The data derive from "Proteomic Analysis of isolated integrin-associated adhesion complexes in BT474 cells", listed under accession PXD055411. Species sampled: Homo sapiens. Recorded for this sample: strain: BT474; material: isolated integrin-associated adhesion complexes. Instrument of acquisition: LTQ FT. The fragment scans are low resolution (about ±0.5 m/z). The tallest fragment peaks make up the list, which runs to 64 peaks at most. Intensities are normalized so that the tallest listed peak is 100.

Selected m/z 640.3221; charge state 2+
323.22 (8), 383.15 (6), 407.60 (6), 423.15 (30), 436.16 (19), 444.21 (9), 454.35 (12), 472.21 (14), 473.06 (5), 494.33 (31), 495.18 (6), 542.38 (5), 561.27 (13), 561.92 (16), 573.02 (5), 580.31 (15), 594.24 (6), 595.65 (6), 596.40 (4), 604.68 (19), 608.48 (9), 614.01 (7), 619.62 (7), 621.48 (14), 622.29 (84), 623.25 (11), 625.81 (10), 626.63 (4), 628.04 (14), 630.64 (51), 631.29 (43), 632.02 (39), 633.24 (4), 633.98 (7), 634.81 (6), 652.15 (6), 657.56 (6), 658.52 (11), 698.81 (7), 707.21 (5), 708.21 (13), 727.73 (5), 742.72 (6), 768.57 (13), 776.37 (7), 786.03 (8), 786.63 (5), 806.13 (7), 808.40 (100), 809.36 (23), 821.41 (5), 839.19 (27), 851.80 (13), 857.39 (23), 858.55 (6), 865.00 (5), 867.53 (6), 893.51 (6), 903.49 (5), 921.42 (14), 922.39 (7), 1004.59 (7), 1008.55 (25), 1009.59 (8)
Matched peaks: 423.15 -> y3, 494.33 -> y4, 622.29 -> y5, 808.40 -> y6, 921.42 -> y7, 1008.55 -> y8, 561.27 -> y9++, 472.21 -> b5, 857.39 -> b8, 1004.59 -> b9, 903.49 -> y7-H2O, 454.35 -> b5-H2O, 631.29 -> precursor-H2O++, 473.06 -> b5 isotope, 495.18 -> y4 isotope, 623.25 -> y5 isotope, 809.36 -> y6 isotope, 858.55 -> b8 isotope, 922.39 -> y7 isotope, 1009.59 -> y8 isotope
Leading candidate: ASLSLWQAM[Oxidation]EK (confidence 0.99)
Theoretical neutral mass: 1278.6278 Da; Precursor mass error: +1.4 ppm; Matched intensity: 51%; Cleavages seen: 8 of 10; Protein: Epiplakin (EPPK1, P58107); Position in protein: 1334-1344; Observed mass: 1278.630 Da; Residues whose order the peaks leave open: A1-S2, E10-K11